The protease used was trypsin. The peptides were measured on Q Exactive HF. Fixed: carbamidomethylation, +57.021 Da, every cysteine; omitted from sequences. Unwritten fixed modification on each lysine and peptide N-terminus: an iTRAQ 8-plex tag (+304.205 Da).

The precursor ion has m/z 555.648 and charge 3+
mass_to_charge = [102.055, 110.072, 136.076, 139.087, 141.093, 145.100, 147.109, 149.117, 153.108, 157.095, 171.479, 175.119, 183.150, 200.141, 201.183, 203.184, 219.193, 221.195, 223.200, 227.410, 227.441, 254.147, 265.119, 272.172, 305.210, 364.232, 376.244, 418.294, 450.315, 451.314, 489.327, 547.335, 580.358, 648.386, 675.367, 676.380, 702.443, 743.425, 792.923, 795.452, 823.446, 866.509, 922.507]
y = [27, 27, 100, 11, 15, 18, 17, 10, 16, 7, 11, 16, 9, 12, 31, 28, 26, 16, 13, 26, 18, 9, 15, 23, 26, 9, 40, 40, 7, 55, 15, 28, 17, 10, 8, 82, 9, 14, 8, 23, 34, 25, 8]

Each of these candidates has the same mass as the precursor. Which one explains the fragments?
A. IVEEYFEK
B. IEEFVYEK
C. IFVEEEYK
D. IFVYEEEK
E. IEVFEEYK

Candidate B. Matched fragment ions of the b and y series: 3 for A, 8 for B, 4 for C, 3 for D and 5 for E.

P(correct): 99%
Annotated peaks:
ion	m/z
imm E	102.055
imm Y	136.076
cleaved tag	305.210
b1	418.294
y1	451.314
b2	547.335
y2	580.358
a3	648.386
b3	676.380
y3	743.425
a4	795.452
b4	823.446
b5	922.507